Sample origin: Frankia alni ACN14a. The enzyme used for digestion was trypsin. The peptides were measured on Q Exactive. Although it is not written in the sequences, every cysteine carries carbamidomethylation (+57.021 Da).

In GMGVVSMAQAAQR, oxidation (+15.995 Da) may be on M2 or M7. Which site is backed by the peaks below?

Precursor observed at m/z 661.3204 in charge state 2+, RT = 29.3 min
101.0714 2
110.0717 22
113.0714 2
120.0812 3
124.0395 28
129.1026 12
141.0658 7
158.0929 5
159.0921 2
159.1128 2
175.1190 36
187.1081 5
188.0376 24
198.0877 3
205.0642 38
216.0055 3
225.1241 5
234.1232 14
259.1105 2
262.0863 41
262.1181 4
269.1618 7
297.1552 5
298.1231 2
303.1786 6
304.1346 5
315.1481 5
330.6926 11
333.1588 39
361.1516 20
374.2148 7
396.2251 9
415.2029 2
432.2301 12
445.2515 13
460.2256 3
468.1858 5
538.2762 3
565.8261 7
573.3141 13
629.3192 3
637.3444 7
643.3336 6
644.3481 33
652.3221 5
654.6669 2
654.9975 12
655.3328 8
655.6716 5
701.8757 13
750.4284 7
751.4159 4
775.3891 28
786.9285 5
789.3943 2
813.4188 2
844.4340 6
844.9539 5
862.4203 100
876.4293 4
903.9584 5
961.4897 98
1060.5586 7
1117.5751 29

site: M2 | peptide: GM[Oxidation]GVVSMAQAAQR. The fragment evidence, b3 at 262.0863, y8 at 862.4203 and y9 at 961.4897, agrees with M2 but not with M7.

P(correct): 99%
Peak annotations: 862.4203 (y8), 961.4897 (y9), 262.0863 (b3), 333.1588 (a4), 205.0642 (b2), 175.1190 (y1), 644.3481 (y6), 1117.5751 (y11), 775.3891 (y7), 361.1516 (b4), 445.2515 (y4), 573.3141 (y5), 432.2301 (a5), 396.2251 (b5-CH4SO), 374.2148 (y3), 1060.5586 (y10), 141.0658 (b2-CH4SO), 303.1786 (y2), 304.1346 (int(M[Oxidation]GV)), 187.1081 (int(VS)), 297.1552 (b4-CH4SO), 158.0929 (y1-NH3), 652.3221 (precursor-H2O++), 629.3192 (precursor-CH4SO++), 460.2256 (b5), 198.0877 (b3-CH4SO), 101.0714 (imm(Q)), 159.1128 (int(VS-CO))